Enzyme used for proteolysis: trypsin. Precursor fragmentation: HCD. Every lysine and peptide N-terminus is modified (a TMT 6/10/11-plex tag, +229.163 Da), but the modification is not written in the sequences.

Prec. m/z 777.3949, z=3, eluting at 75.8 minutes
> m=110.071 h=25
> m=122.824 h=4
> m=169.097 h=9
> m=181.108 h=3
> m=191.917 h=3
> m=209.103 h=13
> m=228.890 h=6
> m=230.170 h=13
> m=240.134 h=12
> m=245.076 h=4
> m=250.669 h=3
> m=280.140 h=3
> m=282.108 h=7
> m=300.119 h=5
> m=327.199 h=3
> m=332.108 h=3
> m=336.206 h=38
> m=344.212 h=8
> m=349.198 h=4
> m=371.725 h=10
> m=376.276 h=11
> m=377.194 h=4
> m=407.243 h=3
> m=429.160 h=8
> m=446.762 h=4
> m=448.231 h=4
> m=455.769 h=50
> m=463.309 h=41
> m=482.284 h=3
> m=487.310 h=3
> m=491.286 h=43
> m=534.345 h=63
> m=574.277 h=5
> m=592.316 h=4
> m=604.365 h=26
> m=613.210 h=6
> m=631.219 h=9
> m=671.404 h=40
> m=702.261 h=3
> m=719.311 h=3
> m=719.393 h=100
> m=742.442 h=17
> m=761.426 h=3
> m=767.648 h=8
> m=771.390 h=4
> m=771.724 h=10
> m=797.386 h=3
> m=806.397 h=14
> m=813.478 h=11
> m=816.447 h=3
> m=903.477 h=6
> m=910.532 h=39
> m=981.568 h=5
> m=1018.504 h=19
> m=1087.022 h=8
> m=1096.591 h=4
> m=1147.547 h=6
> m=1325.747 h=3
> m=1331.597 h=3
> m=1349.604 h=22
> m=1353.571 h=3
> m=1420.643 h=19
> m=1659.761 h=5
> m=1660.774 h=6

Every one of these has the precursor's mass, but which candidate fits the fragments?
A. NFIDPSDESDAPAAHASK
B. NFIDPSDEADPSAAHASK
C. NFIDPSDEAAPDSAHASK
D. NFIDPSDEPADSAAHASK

A, that is, NFIDPSDESDAPAAHASK. In terms of matched b and y ions, the counts are 26 for A, 20 for B, 18 for C and 20 for D.

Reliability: 99%
Peak assignments: Imm-H = 110.071 | int. AP = 169.097 | int. AH-CO = 181.108 | int. AH = 209.103 | tag ion = 230.170 | int. APA = 240.134 | int. DE = 245.076 | int. AAH = 280.140 | int. DPS-H2O = 282.108 | int. DPS = 300.119 | y4-H2O 2+ = 327.199 | int. SDE = 332.108 | y4 2+ = 336.206 | b1 = 344.212 | y5 2+ = 371.725 | y1 = 376.276 | int. PAAH = 377.194 | y6 2+ = 407.243 | int. PSDE = 429.160 | y7-H2O 2+ = 446.762 | int. PAAHA = 448.231 | y7 2+ = 455.769 | y2 = 463.309 | y8-H2O 2+ = 482.284 | b2 = 491.286 | y3 = 534.345 | y10 2+ = 592.316 | b3 = 604.365 | int. PSDESD = 631.219 | y4 = 671.404 | b4 = 719.393 | y5 = 742.442 | precursor-H2O 3+ = 771.390 | precursor-NH3 3+ = 771.724 | y14-H2O 2+ = 797.386 | y14 2+ = 806.397 | y6 = 813.478 | b5 = 816.447 | b6 = 903.477 | y7 = 910.532 | y8 = 981.568 | b7 = 1018.504 | y9 = 1096.591 | b8 = 1147.547 | b10-H2O = 1331.597 | b10 = 1349.604 | b11 = 1420.643 | b14 = 1659.761 | b14 13C = 1660.774